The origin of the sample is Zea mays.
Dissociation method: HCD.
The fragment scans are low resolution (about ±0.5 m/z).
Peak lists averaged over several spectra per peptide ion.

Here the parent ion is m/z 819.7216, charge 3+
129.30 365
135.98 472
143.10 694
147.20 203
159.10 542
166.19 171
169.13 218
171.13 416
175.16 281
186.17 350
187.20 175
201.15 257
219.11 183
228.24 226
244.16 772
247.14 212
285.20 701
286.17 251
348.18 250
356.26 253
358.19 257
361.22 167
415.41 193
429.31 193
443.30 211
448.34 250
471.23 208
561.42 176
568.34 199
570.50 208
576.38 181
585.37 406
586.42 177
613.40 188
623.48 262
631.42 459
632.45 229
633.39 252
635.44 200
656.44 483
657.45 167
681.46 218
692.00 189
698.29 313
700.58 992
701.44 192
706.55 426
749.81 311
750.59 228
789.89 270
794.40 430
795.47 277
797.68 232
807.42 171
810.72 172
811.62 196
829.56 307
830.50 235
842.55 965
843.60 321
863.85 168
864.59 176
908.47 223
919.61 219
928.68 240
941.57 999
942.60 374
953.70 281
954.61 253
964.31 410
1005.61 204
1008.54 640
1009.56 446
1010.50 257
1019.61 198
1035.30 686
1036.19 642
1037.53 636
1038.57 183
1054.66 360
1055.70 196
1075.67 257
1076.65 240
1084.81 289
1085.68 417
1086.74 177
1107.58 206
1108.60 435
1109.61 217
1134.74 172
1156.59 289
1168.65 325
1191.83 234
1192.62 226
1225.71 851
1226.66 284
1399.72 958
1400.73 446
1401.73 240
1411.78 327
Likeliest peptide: GINVM(ox)AEIDVPGHAESWGNGYPK [99%]
Calculated mass: 2456.1431 Da | Share of listed intensity explained: 31% | Cleavages seen: 15 of 22
Peak assignments:
| m/z | ion |
|---|---|
| 135.98 | immonium Y |
| 143.10 | a2 |
| 147.20 | y1 |
| 159.10 | immonium W |
| 171.13 | b2 |
| 244.16 | y2 |
| 285.20 | b3 |
| 356.26 | a4 |
| 623.48 | y11^2+ |
| 635.44 | y6 |
| 700.58 | y13^2+ |
| 749.81 | y14^2+ |
| 807.42 | y15^2+ |
| 863.85 | y16^2+ |
| 908.47 | y8 |
| 919.61 | y17-H2O^2+ |
| 928.68 | y17^2+ |
| 964.31 | y18^2+ |
| 1037.53 | y9 |
| 1038.57 | y9 iso1 |
| 1107.58 | b21^2+ |
| 1108.60 | y10 |
| 1109.61 | y10 iso1 |
| 1399.72 | y13 |
| 1400.73 | y13 iso1 |